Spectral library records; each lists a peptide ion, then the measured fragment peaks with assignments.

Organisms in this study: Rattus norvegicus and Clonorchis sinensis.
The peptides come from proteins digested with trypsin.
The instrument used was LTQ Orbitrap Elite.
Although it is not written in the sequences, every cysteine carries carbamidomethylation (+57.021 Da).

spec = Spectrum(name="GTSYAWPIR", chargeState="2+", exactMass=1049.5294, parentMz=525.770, data=[(892.463,191,"y7"),(805.430,165,"y6"),(757.399,54),(642.369,551,"y5"),(571.331,452,"y4"),(554.299,96),(442.273,102),(385.253,586,"y3"),(368.227,378,"y3-NH3"),(363.166,59),(341.217,73),(302.110,59),(288.200,58,"y2"),(271.175,111,"y2-NH3"),(258.159,59),(258.121,91,"AW internal"),(251.149,63),(251.101,150,"SY internal"),(235.144,53),(235.107,68,"YA internal"),(235.082,70),(228.170,56),(228.096,210,"b3-H2O"),(227.101,74),(223.106,440,"SY-CO internal"),(215.138,56),(211.142,247,"PI internal"),(210.086,91),(207.111,57,"YA-CO internal"),(205.096,96),(199.179,54),(199.107,82),(197.128,56),(183.148,308,"PI-CO internal"),(175.118,578,"y1"),(173.127,114),(171.076,62),(170.059,65),(169.096,84),(159.091,521,"imm W"),(159.076,114,"b2"),(156.076,254),(155.081,54),(153.065,53),(147.112,105),(147.076,82),(143.117,81),(141.101,62),(141.065,197,"b2-H2O"),(136.075,999,"imm Y"),(133.042,75),(132.080,64),(131.081,175,"a2"),(130.064,81),(129.101,258),(120.080,693),(116.070,88),(115.086,56),(113.070,194),(112.087,74,"imm R-NH3"),(110.071,570),(104.052,94),(102.055,84),(101.070,69)])
ID confidence: 0.99

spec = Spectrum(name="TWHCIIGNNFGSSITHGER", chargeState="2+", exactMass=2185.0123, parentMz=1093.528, data=[(1761.858,76,"y16"),(1744.812,35,"y16-NH3"),(1601.826,64,"y15"),(1488.733,131,"y14"),(1471.701,37,"y14-NH3"),(1375.647,183,"y13"),(1358.615,45,"y13-NH3"),(1318.631,45,"y12"),(1204.578,40,"y11"),(1090.530,48,"y10"),(943.465,79,"y9"),(799.408,33,"y7"),(698.312,37,"b5"),(599.293,80,"y5"),(592.280,32),(585.227,182,"b4"),(582.266,52,"y5-NH3"),(564.280,33),(557.232,98,"a4"),(512.173,31),(498.245,74,"y4"),(494.217,88),(484.180,38,"WHC internal"),(481.219,83,"y4-NH3"),(444.591,54),(444.483,60),(442.224,81),(438.213,38),(425.196,469,"b3"),(414.273,37),(411.184,130,"HCI internal"),(407.186,61,"b3-H2O"),(393.173,99),(361.185,102,"y3"),(324.152,60),(320.175,34),(302.163,125),(298.099,352,"HC internal"),(296.136,89,"THG internal"),(281.072,49),(279.099,31),(278.127,103,"THG-H2O internal"),(274.125,63,"CI internal"),(270.104,111,"HC-CO internal"),(260.141,72,"a2"),(251.104,61),(246.129,97,"CI-CO internal"),(239.115,63,"TH internal"),(234.101,41),(207.089,112),(195.089,67,"HG internal"),(175.120,195,"y1"),(159.093,44,"imm W"),(155.094,210),(147.114,39),(138.067,53),(136.077,44),(132.082,40),(130.066,36),(129.103,50),(129.067,44),(120.082,67,"imm F"),(112.087,31,"imm R-NH3"),(110.072,999,"imm H")])
ID confidence: 0.99

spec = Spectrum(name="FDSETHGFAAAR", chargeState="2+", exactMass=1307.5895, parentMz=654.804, data=[(1161.518,37,"y11"),(1046.506,74,"y10"),(830.430,143,"y8"),(729.379,271,"y7"),(712.350,47,"y7-NH3"),(592.320,604,"y6"),(535.300,110,"y5"),(484.227,36),(444.598,96),(444.567,97),(444.489,70),(413.195,51,"HGFA internal"),(409.183,35),(389.193,36),(388.230,115,"y4"),(365.193,203,"y7++"),(350.136,79,"b3"),(342.156,36,"HGF internal"),(332.125,83,"b3-H2O"),(317.192,49,"y3"),(314.097,53),(300.166,68,"y3-NH3"),(285.134,39),(276.134,121,"GFA internal"),(263.102,317,"b2"),(257.139,35),(252.109,50),(246.155,50,"y2"),(239.114,94,"TH internal"),(235.106,178,"a2"),(229.130,81,"y2-NH3"),(228.134,34),(221.103,43,"TH-H2O internal"),(217.098,63),(217.081,150,"SE internal"),(213.086,50),(212.119,50),(211.120,52,"TH-CO internal"),(205.098,47,"GF internal"),(203.066,57,"DS internal"),(199.071,46,"SE-H2O internal"),(197.129,52),(195.088,165,"HG internal"),(191.117,55),(189.087,103,"SE-CO internal"),(175.119,357,"y1"),(175.071,35,"DS-CO internal"),(169.134,71),(167.092,102,"HG-CO internal"),(166.061,40),(158.092,115,"y1-NH3"),(157.133,43),(147.113,81),(136.076,99),(130.086,54),(129.102,276),(126.055,40),(120.081,792,"imm F"),(116.071,50),(115.086,44),(112.087,70,"imm R-NH3"),(110.071,999,"imm H"),(102.055,80,"imm E"),(101.071,47)])
ID confidence: 0.99